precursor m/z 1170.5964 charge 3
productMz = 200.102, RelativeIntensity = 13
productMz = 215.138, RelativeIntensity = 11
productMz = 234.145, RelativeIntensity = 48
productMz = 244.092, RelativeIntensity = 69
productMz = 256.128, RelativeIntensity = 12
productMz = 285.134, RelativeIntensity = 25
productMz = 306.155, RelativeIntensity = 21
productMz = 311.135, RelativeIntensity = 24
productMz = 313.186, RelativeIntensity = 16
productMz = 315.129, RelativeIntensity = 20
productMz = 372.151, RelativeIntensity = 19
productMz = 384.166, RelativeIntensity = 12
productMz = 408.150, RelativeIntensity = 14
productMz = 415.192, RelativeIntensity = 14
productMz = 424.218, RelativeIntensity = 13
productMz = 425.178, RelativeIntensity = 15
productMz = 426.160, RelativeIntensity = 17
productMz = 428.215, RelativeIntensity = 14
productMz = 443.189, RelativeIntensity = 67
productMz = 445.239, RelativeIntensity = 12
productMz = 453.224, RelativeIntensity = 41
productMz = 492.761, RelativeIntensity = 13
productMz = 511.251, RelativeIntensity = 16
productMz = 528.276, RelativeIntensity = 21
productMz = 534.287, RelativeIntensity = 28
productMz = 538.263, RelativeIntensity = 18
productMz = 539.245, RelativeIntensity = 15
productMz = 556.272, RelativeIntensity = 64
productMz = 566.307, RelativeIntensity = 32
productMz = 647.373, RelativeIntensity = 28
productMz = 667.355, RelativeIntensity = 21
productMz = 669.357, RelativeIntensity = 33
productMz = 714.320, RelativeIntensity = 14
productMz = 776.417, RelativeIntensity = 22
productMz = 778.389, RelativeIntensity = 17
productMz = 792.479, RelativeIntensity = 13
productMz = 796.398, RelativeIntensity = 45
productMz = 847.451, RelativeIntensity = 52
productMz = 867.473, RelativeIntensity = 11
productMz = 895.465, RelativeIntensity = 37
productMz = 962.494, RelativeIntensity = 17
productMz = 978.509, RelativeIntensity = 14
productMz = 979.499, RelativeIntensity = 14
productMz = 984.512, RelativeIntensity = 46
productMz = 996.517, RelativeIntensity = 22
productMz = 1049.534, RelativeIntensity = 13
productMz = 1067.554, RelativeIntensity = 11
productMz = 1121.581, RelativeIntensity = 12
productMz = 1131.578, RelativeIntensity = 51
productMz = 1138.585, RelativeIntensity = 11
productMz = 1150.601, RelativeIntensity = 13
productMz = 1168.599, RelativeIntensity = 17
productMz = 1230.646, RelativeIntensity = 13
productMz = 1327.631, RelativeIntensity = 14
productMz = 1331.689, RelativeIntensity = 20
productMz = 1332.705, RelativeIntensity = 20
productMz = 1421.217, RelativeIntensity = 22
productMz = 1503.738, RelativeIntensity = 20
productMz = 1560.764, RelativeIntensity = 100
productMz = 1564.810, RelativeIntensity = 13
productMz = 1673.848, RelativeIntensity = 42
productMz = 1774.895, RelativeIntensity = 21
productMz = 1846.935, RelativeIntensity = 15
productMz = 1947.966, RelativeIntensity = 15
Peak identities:
234.145: y2 +SK
534.287: y6
647.373: y7 +L
776.417: y8 +E
847.451: y9 +A
984.512: y10 +H
492.761: y10²⁺
1131.578: y11 +F
1230.646: y12 +V
1331.689: y13 +T
1503.738: y15 +GD
1560.764: y16 +G
1673.848: y17 +I
1774.895: y18 +T
1421.217: y28²⁺
244.092: b2 +DQ
315.129: b3 +A
372.151: b4 +G
443.189: b5 +A
556.272: b6 +L
669.357: b7 +I
1121.581: b11
425.178: b5-H2O
426.160: b5-NH3
538.263: b6-H2O
539.245: b6-NH3
415.192: a5
528.276: a6
200.102: int QA
215.138: int IT
285.134: int HF
306.155: int PAH
313.186: int AGAL
453.224: int PAHF
566.307: int PAHFI
667.355: int PAHFIT
Candidates, best first: {"DQAGALIPAHFITEVTATIGGDTVFHAELGSGVSK": "99%"}
Elemental formula: C156H245N41O51
Theoretical neutral mass: 3508.7838 Da
Mass error: -4.7 ppm
Matched intensity: 70%
Backbone bonds with an ion: 20 of 34
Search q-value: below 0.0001
Source protein: Sulfur oxidation protein SoxZ (soxZ, Q8KDM8)
Position in protein: 29-63
Organism: Chlorobaculum tepidum
Precursor neutral mass: 3508.767 Da
Residues whose order the peaks leave open: D1-Q2, P8-F11, I12-A17, G21-D22, G30-V33, S34-K35

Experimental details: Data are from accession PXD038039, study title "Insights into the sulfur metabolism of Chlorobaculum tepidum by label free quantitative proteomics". The material is from Chlorobaculum tepidum TLS. Conditions of this sample: material: whole cell lysate; time: 20 hours post incubation. For digestion, trypsin was used. Frag. method: HCD.